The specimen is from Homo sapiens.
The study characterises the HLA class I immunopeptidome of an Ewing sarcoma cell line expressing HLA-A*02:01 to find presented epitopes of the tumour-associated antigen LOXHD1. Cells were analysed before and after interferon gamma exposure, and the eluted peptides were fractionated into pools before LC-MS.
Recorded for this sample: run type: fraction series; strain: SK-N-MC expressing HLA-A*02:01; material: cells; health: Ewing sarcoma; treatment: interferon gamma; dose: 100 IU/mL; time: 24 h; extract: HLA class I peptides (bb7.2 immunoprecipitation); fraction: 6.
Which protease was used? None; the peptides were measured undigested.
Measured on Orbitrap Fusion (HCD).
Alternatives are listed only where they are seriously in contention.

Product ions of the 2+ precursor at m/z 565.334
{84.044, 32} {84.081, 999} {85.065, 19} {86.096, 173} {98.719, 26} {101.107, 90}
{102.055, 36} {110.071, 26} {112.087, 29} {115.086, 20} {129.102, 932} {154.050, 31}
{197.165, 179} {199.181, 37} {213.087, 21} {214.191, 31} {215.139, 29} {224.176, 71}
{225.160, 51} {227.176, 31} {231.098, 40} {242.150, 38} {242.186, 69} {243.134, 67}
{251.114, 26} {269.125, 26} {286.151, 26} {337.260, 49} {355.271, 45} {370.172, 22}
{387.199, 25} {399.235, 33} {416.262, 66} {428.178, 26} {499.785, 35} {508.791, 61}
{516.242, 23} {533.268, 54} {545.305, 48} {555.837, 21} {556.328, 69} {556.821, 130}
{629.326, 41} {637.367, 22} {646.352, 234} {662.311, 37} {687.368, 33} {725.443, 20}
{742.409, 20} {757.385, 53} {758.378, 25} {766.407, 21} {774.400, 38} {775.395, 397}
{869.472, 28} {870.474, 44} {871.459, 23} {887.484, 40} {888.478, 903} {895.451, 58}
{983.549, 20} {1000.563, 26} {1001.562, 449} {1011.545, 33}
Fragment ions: 84.044: Imm-E-H2O; 84.081: Imm-K-NH3; 86.096: Imm-L/I; 101.107: a1; 102.055: Imm-E; 112.087: Imm-R-NH3; 199.181: internal LL-CO; 213.087: internal ET-H2O; 214.191: a2; 224.176: b2-H2O; 225.160: b2-NH3; 227.176: internal LL; 231.098: internal ET; 242.150: y2-H2O; 242.186: b2; 243.134: y2-NH3; 286.151: internal ER; 337.260: b3-H2O; 355.271: b3; 387.199: internal TER; 399.235: y3-NH3; 416.262: y3; 499.785: b8++; 516.242: internal ETER; 545.305: y4; 556.328: parent-H2O++; 556.821: parent-NH3++; 629.326: y5-NH3; 646.352: y5; 757.385: y6-H2O; 775.395: y6; 870.474: y7-H2O; 871.459: y7-NH3; 888.478: y7; 983.549: y8-H2O; 1001.562: y8
Proposed sequence: KLLETERQL (prob. 99%)
Mods: none; Explained intensity: 70%; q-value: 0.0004; From protein: Early endosome antigen 1 (EEA1, Q15075); Protein positions: 422-430; Organism: Homo sapiens; Residues whose order the peaks leave open: R7-Q8
Probable co-eluting peptide: KLLSPSNEKL [z=2] - 687.368: y6; 774.400: y7; 869.472: b8; 887.484: y8; 1000.563: y9